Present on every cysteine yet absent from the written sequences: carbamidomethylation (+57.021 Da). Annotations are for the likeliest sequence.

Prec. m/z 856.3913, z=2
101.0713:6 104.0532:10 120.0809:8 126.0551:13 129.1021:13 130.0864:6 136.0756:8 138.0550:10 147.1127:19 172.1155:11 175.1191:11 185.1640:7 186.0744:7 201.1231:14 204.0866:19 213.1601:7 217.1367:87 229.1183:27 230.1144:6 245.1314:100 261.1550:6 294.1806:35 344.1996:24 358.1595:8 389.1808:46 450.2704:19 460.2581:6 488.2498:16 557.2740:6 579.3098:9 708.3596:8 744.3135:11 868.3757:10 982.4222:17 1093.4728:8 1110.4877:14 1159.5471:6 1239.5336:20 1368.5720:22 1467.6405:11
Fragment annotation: [(147.11, "y1"), (294.18, "y2"), (450.27, "y4"), (579.31, "y5"), (708.36, "y6"), (982.42, "y8"), (1110.49, "y9"), (1239.53, "y10"), (1368.57, "y11"), (1467.64, "y12"), (245.13, "b2"), (344.20, "b3"), (129.10, "y1-H2O"), (130.09, "y1-NH3"), (217.14, "a2"), (185.16, "int. LV-CO"), (201.12, "int. VE-CO"), (213.16, "int. LV"), (229.12, "int. VE"), (358.16, "int. VEE"), (101.07, "immonium Q"), (104.05, "immonium M"), (120.08, "immonium F")]
Candidate: MLVEEQNCEEGVFK
Probability: 99%
Next best: nothing close
Formula: C72H114N18O26S2 | Matched intensity: 71% | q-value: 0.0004

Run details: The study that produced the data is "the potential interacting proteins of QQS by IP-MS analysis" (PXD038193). The sample material stems from Arabidopsis thaliana. Experimental condition: material: anthers; time: flower stage 12-15; genotype: QQS overexpression (35S:QQS-Flag); extract: anti-FLAG immunoprecipitation. Protease for the digest: trypsin. Measured on LTQ (HCD).